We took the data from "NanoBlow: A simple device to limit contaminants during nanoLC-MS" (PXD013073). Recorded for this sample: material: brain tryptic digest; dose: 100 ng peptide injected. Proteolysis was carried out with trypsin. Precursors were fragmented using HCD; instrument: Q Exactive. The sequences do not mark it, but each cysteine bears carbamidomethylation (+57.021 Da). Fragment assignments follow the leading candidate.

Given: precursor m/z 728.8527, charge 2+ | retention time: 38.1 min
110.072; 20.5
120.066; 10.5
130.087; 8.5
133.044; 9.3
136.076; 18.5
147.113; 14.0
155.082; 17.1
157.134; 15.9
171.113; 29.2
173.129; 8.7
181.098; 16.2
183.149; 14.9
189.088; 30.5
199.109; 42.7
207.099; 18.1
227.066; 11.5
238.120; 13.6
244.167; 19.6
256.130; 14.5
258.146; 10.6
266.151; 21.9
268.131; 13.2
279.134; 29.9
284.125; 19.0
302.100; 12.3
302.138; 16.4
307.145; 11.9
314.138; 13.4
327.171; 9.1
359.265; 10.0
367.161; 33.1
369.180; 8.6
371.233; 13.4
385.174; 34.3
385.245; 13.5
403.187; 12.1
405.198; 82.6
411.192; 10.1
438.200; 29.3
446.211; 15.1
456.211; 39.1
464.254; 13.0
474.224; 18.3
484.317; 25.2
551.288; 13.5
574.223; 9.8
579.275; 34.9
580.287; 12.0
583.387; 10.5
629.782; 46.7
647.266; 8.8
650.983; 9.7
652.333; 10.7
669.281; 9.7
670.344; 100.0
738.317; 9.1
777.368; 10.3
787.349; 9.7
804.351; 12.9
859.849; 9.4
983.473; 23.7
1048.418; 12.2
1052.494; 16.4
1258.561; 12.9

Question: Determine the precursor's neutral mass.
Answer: M = (m/z − 1.00728) × 2 = 1455.691 Da.

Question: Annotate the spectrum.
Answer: {"120.066": "y1 +T", "207.099": "y2 +S", "405.198": "y4 +PT", "670.344": "y7 +PPA", "983.473": "y10 +PTD", "302.138": "b3 +ETA", "403.187": "b4 +T", "474.224": "b5 +A", "787.349": "b8 +PTD", "1052.494": "b11 +PPA", "189.088": "y2-18", "652.333": "y7-18", "284.125": "b3-18", "385.174": "b4-18", "456.211": "b5-18", "266.151": "PPA internal", "314.138": "PTD internal", "411.192": "PTDP internal", "464.254": "PPAPT internal", "551.288": "PPAPTS internal"}

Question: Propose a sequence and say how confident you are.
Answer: {"ETATAPTDPPAPTST": "almost certain"}

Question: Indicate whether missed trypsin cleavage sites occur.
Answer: None present.

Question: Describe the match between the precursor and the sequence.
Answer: Taking 728.8437 as the calculated m/z, the error equals +12.3 ppm.